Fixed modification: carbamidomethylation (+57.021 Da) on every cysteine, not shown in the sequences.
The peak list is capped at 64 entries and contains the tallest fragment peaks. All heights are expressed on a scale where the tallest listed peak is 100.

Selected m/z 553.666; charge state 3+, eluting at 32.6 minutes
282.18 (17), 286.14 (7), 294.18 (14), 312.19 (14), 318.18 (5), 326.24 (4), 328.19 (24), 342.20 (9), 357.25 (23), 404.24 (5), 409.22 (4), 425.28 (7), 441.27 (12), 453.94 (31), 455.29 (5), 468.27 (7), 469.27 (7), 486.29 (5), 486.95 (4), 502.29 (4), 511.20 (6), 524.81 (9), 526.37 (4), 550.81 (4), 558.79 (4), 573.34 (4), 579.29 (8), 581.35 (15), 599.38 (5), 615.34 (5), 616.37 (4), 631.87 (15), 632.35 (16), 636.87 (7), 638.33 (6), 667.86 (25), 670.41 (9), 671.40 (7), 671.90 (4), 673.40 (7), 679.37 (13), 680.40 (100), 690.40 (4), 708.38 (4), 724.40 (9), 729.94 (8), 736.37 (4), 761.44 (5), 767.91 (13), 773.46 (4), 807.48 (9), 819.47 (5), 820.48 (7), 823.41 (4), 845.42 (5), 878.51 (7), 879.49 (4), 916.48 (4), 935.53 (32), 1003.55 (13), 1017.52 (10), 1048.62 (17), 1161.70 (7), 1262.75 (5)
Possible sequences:
#1 LSVPTLLGAHALEPLK, 99%
Protein's organism: Myxococcus xanthus; Measured neutral mass: 1657.976 Da
Fragment ions:
y3 +PLK	357.25
y4 +E	486.29
y5 +L	599.38
y6 +A	670.41
y7 +H	807.48
y7^2	404.24
y8 +A	878.51
y9 +G	935.53
y9^2	468.27
y10 +L	1048.62
y10^2	524.81
y11 +L	1161.70
y11^2	581.35
y12 +T	1262.75
y12^2	631.87
y13^2 +P	680.40
y13^3	453.94
y14^2 +V	729.94
y15^2 +S	773.46
y4-17	469.27
y13-18^2	671.40
y13-17^2	671.90
b3-18	282.18
PTL-18 internal	294.18
PTL internal	312.19
PTLL internal	425.28

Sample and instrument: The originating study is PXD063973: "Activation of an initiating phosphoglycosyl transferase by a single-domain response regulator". Biological source: Myxococcus xanthus DK 1622. Cells grown exponentially in 1% CTT broth; whole-cell SLS lysis, trypsin digest and DIA, or biotin labelling, streptavidin pull-down and on-bead digest with DDA; nanoLC C18, Orbitrap Exploris 480, HCD. Digestion: trypsin. Tandem mass spectra were obtained on Orbitrap Exploris 480 by means of HCD fragmentation.